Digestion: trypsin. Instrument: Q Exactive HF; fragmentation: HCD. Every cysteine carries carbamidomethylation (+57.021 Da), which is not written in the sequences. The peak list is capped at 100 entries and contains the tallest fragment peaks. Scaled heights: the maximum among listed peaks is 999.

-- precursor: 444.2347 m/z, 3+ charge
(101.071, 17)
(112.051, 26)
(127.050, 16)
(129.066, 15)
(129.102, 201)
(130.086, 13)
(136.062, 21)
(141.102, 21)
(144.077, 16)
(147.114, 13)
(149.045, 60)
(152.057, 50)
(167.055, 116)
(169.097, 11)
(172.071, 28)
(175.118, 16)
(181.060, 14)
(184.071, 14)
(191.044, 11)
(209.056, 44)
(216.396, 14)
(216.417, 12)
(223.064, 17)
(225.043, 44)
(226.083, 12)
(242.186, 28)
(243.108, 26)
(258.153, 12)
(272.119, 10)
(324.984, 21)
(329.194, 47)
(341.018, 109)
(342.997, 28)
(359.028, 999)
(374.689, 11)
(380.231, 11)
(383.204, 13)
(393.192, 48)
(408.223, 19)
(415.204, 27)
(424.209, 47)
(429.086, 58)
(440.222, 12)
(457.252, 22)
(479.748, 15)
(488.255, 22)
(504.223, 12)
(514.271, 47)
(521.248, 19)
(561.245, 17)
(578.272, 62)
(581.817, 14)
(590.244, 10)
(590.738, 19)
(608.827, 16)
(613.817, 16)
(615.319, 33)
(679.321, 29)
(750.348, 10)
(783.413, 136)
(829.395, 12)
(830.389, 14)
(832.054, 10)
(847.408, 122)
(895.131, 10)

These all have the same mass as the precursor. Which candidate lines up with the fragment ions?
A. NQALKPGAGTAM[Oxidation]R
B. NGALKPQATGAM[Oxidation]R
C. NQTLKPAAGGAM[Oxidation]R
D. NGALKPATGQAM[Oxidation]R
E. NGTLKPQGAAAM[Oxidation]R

D, i.e. NGALKPATGQAM[Oxidation]R. How many b and y ions does each candidate match? 5 for A, 9 for B, 5 for C, 12 for D and 4 for E.

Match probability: 99%
Fragment matches:
y8-CH4SO: 783.413
y8: 847.408
y5: 578.272
y3: 393.192
y3-CH4SO: 329.194
y5-CH4SO: 514.271
y8++: 424.209
y6-CH4SO: 615.319
y6: 679.321
b2: 172.071
y8-H2O++: 415.204
b3: 243.108
y9++: 488.255
y4-CH4SO: 457.252
y4: 521.248
y5-NH3: 561.245
imm(Q): 101.071
y12++: 608.827
y1: 175.118
a2: 144.077
y9-NH3++: 479.748
y8-NH3: 830.389
y4-NH3: 504.223
b3-NH3: 226.083
y8-H2O: 829.395
y7: 750.348